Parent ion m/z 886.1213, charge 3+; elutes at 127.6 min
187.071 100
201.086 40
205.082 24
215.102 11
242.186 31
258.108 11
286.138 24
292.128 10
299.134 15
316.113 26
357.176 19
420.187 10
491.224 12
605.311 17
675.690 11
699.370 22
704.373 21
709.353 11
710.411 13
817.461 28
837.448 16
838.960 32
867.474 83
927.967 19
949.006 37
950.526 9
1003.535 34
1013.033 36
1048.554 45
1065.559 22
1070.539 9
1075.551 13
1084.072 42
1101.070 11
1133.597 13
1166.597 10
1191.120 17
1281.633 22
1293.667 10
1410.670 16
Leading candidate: LKPSNPAELDKLLDAAGYQAAVDAEG
Match confidence: high, 99%
Modifications: none | Molecular formula: C116H186N30O41 | Calculated monoisotopic mass: 2655.3392 Da | Mass error: +1.1 ppm | Bond coverage: 14 of 25 | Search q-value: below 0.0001 | Source protein: Glycine cleavage system H protein 2 (gcvH2, Q9HTX6) | Precursor neutral mass: 2655.342 Da | Residues whose order the peaks leave open: L1-K2, P3-E8, K11-L13, D14-A16, E25-G26
Peak annotations: 205.08 -> y2 | 242.19 -> b2 | 837.45 -> b8 | 950.53 -> b9 | 1065.56 -> b10 | 710.41 -> b13^2 | 838.96 -> b16^2 | 867.47 -> b17^2 | 949.01 -> b18^2 | 1013.03 -> b19^2 | 1048.55 -> b20^2 | 1084.07 -> b21^2 | 1133.60 -> b22^2 | 1191.12 -> b23^2 | 187.07 -> y2-18 | 258.11 -> y3-18 | 1075.55 -> b21-17^2 | 201.09 -> internal AE | 215.10 -> internal VD | 286.14 -> internal AVD | 292.13 -> internal YQ | 299.13 -> internal PSN | 316.11 -> internal DAE | 357.18 -> internal AAVD | 420.19 -> internal AGYQ

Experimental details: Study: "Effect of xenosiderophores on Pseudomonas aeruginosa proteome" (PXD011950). The sample analysed here came from Pseudomonas aeruginosa PAO1. Recorded for this sample: strain: PAO1; material: cell lysate; medium: iron-starvation medium. Proteins were digested with trypsin. The mass spectrometer used for acquisition was Q Exactive.